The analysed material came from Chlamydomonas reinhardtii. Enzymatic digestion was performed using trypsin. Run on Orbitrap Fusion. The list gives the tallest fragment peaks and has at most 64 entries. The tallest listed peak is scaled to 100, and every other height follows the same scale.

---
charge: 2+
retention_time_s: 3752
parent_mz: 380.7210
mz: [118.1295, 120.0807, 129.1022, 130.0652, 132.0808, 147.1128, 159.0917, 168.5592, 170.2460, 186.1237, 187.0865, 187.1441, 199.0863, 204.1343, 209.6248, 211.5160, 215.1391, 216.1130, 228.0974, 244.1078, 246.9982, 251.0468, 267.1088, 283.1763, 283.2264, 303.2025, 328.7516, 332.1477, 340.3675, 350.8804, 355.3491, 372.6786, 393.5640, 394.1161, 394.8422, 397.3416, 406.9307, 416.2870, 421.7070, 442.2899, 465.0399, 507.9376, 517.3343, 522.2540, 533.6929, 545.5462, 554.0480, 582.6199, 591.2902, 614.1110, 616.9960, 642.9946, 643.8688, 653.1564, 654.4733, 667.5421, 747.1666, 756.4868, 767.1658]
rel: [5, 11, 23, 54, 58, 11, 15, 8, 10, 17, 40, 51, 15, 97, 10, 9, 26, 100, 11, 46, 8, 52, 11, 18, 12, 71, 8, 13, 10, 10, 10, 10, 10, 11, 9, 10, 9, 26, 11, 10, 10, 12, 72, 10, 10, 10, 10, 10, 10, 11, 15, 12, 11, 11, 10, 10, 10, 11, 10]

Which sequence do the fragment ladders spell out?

Neutral mass 759.427 Da (precursor m/z 380.7210, 2+).

With water plus a proton (19.018) as the starting point, the y ladder from the C-terminus reads:
y1 147.1128: +128.0950 = K
y2 204.1343: +57.0215 = G
y3 303.2025: +99.0682 = V
y4 416.2870: +113.0845 = L/I
y5 517.3343: +101.0473 = T
The gap from the last y ion to the whole peptide (MH+) is 243.10, which corresponds to a gap that could be D + Q, or E + N, or G + W

Partial sequence: <gap 243.10>TLVGK. Read L as L or I.

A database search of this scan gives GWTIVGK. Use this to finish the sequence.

- GW: calculated 243.101, observed 243.10
The whole peptide comes to 759.428 Da, against 759.427 measured.

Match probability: 99%
Matched peaks: [(216.11, "a2"), (204.13, "y2"), (517.33, "y5"), (303.20, "y3"), (244.11, "b2"), (416.29, "y4"), (129.10, "y1-H2O"), (186.12, "y2-H2O"), (159.09, "Imm-W"), (147.11, "y1")]